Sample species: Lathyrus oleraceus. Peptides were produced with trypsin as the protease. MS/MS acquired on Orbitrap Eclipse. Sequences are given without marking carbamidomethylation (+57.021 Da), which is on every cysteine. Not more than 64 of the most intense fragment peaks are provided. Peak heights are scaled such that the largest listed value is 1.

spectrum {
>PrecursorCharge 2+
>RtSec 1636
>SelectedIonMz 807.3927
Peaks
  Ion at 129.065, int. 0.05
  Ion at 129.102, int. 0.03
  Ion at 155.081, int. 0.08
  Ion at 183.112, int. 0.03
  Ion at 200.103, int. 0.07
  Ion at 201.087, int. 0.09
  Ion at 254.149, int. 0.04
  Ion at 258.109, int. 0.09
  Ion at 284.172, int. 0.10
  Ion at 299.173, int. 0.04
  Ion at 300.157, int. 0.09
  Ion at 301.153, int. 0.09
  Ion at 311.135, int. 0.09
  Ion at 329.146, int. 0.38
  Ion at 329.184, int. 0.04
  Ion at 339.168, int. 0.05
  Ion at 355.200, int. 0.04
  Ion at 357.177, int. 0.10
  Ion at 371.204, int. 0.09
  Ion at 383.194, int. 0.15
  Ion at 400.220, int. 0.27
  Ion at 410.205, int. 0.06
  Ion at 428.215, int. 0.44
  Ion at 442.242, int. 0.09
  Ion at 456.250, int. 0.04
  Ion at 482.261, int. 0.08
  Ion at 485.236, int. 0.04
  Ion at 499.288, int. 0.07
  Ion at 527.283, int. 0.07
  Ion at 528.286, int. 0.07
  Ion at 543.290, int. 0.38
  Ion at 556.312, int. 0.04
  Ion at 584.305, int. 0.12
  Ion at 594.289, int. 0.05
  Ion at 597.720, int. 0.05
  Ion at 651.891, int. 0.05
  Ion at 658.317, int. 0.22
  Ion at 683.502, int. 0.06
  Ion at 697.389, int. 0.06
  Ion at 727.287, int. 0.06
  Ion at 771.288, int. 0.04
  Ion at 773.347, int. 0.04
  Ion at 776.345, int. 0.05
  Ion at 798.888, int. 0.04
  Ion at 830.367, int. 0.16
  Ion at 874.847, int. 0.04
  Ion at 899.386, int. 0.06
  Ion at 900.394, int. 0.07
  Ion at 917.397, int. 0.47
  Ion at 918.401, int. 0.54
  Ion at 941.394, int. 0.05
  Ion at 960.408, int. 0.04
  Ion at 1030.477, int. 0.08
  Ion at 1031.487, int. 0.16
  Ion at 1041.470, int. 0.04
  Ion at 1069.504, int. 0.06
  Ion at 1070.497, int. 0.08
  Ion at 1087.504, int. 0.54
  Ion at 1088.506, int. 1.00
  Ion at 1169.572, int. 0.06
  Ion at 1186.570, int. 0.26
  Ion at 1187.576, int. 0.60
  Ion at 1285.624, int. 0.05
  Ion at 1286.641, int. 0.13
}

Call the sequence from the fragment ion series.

Given a precursor m/z of 807.3927 and a charge of 2+, the neutral mass equals 1612.771 Da.

y series | from C-terminus | start H2O + H+ (19.018):
y2 284.172: +265.154 = tentatively H + K, order unknown
y3 371.204: +87.032 = S
y4 442.242: +71.038 = A
y5 543.290: +101.048 = T
y6 658.317: +115.027 = tentatively D
y7 773.347: +115.030 = D
y8 830.367: +57.020 = G
y9 917.397: +87.030 = S
y10 1030.477: +113.080 = L/I
y11 1087.504: +57.027 = G
y12 1186.570: +99.066 = V
The last y ion falls 427.21 short of MH+, which corresponds to an unresolved gap

b-ion ladder, read starting at the N-terminus, from a single proton (1.007):
b ion 129.065: +128.058 = tentatively Q, or A + G, order unknown
b ion 200.103: +71.038 = A
b ion 329.146: +129.043 = E
b ion 428.215: +99.069 = V
b ion 527.283: +99.068 = V
b ion 584.305: +57.022 = G
b ion 697.389: +113.084 = L/I

So far the sequence reads <128.058>AEVVGLSGD<115.027>TAS<265.154>, with masses in place of the unread parts. L is written for L/I.

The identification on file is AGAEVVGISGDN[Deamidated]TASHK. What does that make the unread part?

The gap of 128.058 is AG, calculated 128.059.
The gap of 115.027 is N[Deamidated], calculated 115.027.
The gap of 265.154 is HK, calculated 265.154.
Total: 1612.769 Da calculated, 1612.771 Da from the precursor.

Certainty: 99%
Ion assignments: y2+ = 284.17 | y3+ = 371.20 | y4+ = 442.24 | y5+ = 543.29 | y6+ = 658.32 | y7+ = 773.35 | y8+ = 830.37 | y9+ = 917.40 | y10+ = 1030.48 | y11+ = 1087.50 | y12+ = 1186.57 | b2+ = 129.07 | b3+ = 200.10 | b4+ = 329.15 | b5+ = 428.22 | b6+ = 527.28 | b7+ = 584.31 | b8+ = 697.39 | y1-H2O+ = 129.10 | y9-H2O+ = 899.39 | b4-H2O+ = 311.14 | b5-H2O+ = 410.21 | a4+ = 301.15 | a5+ = 400.22 | a6+ = 499.29 | a7+ = 556.31 | precursor-NH3++ = 798.89 | int. AE = 201.09 | int. GAE = 258.11 | int. AEV = 300.16 | int. GAEV = 357.18 | y9-H2O+ isotope = 900.39 | y9+ isotope = 918.40